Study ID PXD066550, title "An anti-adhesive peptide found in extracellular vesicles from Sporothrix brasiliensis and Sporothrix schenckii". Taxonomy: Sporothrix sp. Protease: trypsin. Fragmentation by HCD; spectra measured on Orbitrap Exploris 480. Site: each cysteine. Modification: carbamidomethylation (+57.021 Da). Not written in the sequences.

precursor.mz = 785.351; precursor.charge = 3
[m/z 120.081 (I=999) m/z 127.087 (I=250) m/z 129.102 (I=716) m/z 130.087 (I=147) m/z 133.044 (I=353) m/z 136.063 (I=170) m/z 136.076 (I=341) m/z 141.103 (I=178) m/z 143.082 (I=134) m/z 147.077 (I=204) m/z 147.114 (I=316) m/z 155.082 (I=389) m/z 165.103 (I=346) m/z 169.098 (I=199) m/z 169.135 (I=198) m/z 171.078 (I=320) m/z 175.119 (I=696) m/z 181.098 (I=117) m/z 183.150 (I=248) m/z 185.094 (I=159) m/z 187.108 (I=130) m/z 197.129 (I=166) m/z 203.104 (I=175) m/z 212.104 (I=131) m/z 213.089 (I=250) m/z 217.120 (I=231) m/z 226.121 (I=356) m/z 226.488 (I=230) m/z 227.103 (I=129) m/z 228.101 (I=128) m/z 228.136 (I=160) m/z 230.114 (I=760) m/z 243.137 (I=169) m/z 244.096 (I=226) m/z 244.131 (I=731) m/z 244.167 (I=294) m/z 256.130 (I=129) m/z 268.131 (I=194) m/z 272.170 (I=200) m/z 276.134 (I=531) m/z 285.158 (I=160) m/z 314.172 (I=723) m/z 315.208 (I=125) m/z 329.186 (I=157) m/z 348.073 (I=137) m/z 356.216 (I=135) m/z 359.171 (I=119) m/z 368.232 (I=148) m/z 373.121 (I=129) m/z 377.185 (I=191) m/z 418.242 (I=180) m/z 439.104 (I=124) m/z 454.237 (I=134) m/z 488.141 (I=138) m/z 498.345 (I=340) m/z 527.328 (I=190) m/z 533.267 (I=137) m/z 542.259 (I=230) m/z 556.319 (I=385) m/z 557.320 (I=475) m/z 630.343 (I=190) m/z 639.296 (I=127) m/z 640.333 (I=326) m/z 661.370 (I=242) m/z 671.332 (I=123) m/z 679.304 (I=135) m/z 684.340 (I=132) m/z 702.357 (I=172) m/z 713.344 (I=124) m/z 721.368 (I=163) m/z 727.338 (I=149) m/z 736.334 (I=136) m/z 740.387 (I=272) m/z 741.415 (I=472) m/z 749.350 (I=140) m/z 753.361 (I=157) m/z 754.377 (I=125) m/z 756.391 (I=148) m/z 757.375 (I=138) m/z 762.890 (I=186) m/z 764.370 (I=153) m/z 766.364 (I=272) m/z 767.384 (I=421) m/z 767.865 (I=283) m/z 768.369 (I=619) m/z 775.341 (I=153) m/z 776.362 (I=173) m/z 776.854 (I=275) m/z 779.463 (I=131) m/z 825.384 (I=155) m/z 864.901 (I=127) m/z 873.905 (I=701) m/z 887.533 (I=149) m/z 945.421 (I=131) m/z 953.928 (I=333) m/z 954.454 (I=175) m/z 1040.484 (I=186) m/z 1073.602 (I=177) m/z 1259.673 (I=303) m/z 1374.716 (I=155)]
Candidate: FQTACPDCN[Deamidated]GEGEIIKDKDR, probability 0.98
PTMs: deamidation on N9; Molecular formula: C96H152N28O37S2; Monoisotopic mass: 2353.0315 Da; Intensity explained: 27%; Measured neutral mass: 2353.031 Da; Order not fixed by the main ion series: G10-E11, G12-E13, K18-D19
Fragment assignments: 120.081: imm F, 873.905: y15^2, 175.119: y1, 276.134: b2, 133.044: imm C(cam), 953.928: y16^2, 1259.673: y11, 767.865: y13^2, 661.370: y5, 244.096: int GEG, 377.185: b3, 630.343: y11^2, 418.242: y3, 1073.602: y9, 1374.716: y12, 825.384: y14^2, 887.533: y7, 533.267: y4, 736.334: y19^3, 945.421: y16-NH3^2, 373.121: int CPD, 864.901: y15-H2O^2, 359.171: b3-H2O